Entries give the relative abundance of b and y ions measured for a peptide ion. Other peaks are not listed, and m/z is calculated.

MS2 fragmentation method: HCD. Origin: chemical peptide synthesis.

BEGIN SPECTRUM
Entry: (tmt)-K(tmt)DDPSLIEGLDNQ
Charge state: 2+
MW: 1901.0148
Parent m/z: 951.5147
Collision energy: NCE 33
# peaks
1641.91(2) = b11
1526.88(3) = b10
1413.80(4) = b9
1356.78(10) = b8
1227.73(18) = b7
1114.65(19) = b6
1085.55(7) = y10
1001.57(5) = b5
878.48(22) = b12 2+
821.46(57) = b11 2+
817.48(100) = b3
788.38(2) = y7
763.95(21) = b10 2+
707.40(69) = b9 2+
702.46(24) = b2
678.89(54) = b8 2+
675.29(5) = y6
614.37(50) = b7 2+
587.43(6) = b1
557.83(51) = b6 2+
546.25(4) = y5
489.23(2) = y4
376.15(5) = y3
261.12(12) = y2
147.08(9) = y1
END SPECTRUM

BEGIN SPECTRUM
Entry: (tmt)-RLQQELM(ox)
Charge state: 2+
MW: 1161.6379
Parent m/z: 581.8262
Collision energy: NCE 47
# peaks
884.52(19) = b5
755.47(20) = b4
627.41(41) = b3
499.36(50) = b2
442.76(100) = b5 2+
386.27(37) = b1
378.24(57) = b4 2+
279.14(12) = y2
166.05(67) = y1
END SPECTRUM

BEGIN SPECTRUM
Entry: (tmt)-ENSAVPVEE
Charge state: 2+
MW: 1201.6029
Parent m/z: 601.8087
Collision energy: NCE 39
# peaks
926.51(3) = b7
827.45(3) = b6
730.39(65) = b5
631.32(100) = b4
560.29(33) = b3
473.22(13) = y4
376.17(2) = y3
359.21(8) = b1
277.10(8) = y2
148.06(9) = y1
END SPECTRUM

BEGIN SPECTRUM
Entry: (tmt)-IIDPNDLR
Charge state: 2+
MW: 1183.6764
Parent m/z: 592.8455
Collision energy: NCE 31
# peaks
1010.57(2) = b7
897.49(43) = b6
842.44(4) = y7
782.46(1) = b5
729.35(2) = y6
614.33(94) = y5
571.37(100) = b3
456.34(6) = b2
343.25(10) = b1
288.20(83) = y2
175.12(7) = y1
END SPECTRUM

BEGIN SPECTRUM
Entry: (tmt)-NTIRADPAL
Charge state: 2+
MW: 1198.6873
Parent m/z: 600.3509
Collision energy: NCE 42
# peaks
900.51(1) = b6
558.34(6) = b3
534.80(1) = b8 2+
499.29(2) = b7 2+
450.76(100) = b6 2+
445.26(12) = b2
428.75(3) = y8 2+
393.25(3) = b5 2+
357.73(11) = b4 2+
344.21(4) = b1
300.19(4) = y3
203.14(1) = y2
END SPECTRUM

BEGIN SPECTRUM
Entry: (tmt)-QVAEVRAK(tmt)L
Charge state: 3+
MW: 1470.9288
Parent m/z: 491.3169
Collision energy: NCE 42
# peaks
1114.71(2) = y8
1015.65(3) = y7
983.58(1) = b7
815.57(2) = y5
756.45(5) = b5
657.38(54) = b4
560.40(31) = y3
557.86(9) = y8 2+
528.33(42) = b3
508.33(5) = y7 2+
492.30(2) = b7 2+
489.36(20) = y2
472.81(1) = y6 2+
457.30(53) = b2
456.78(8) = b6 2+
408.29(100) = y5 2+
358.75(5) = y4 2+
358.23(73) = b1
132.10(3) = y1
END SPECTRUM

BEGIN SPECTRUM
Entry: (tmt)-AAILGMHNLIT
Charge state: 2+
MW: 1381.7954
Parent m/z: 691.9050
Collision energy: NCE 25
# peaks
923.53(2) = b7
786.47(4) = b6
655.43(1) = b5
632.38(64) = b10 2+
598.41(1) = b4
597.34(2) = y5
575.83(100) = b9 2+
519.29(50) = b8 2+
485.33(1) = b3
462.27(9) = b7 2+
END SPECTRUM

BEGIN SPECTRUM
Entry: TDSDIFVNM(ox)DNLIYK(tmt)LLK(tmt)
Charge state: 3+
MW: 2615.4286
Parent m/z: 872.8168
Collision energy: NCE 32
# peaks
1235.85(7) = y6
1200.68(4) = y16 2+
1157.17(5) = y15 2+
1122.77(13) = y5
1099.65(10) = y14 2+
1043.11(87) = y13 2+
969.58(60) = y12 2+
959.70(7) = y4
920.04(100) = y11 2+
863.02(23) = y10 2+
789.51(28) = y9 2+
778.36(6) = b7
731.99(35) = y8 2+
679.29(12) = b6
674.97(12) = y7 2+
618.43(24) = y6 2+
602.44(16) = y3
561.89(38) = y5 2+
532.22(24) = b5
489.36(31) = y2
480.35(15) = y4 2+
419.14(62) = b4
376.28(52) = y1
304.11(6) = b3
217.08(26) = b2
END SPECTRUM

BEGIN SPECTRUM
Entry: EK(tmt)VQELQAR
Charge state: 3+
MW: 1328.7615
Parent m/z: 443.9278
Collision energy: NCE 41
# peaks
744.40(15) = y6
616.34(29) = y5
487.31(100) = b2
374.21(17) = y3
246.16(19) = y2
175.12(64) = y1
END SPECTRUM

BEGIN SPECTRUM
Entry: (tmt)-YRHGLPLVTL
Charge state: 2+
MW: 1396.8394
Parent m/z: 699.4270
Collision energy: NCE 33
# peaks
1165.70(6) = b8
1066.64(9) = b7
856.50(19) = b5
849.52(3) = y8
743.42(2) = b4
686.39(3) = b3
633.88(38) = b9 2+
583.36(100) = b8 2+
549.33(4) = b2
542.35(11) = y5
533.82(85) = b7 2+
477.28(23) = b6 2+
428.75(15) = b5 2+
393.23(3) = b1
332.22(4) = y3
233.15(21) = y2
132.10(3) = y1
END SPECTRUM

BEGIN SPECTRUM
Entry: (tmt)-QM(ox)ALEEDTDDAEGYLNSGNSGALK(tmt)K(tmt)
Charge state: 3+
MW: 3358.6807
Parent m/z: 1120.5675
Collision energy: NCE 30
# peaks
1593.68(20) = b12
1546.93(20) = y11
1433.85(60) = y10
1393.60(40) = b10
1319.80(40) = y9
1278.57(40) = b9
1271.64(20) = y20 2+
1232.77(40) = y8
1207.12(20) = y19 2+
1149.60(60) = y18 2+
1062.50(60) = b7
1061.71(20) = y6
1041.57(60) = y16 2+
984.05(100) = y15 2+
974.68(20) = y5
948.53(40) = y14 2+
947.47(20) = b6
884.01(100) = y13 2+
855.50(20) = y12 2+
846.62(20) = y3
818.43(60) = b5
773.97(60) = y11 2+
733.53(20) = y2
717.43(80) = y10 2+
689.39(40) = b4
660.41(40) = y9 2+
505.26(20) = b2
487.84(20) = y5 2+
376.28(80) = y1
358.23(40) = b1
END SPECTRUM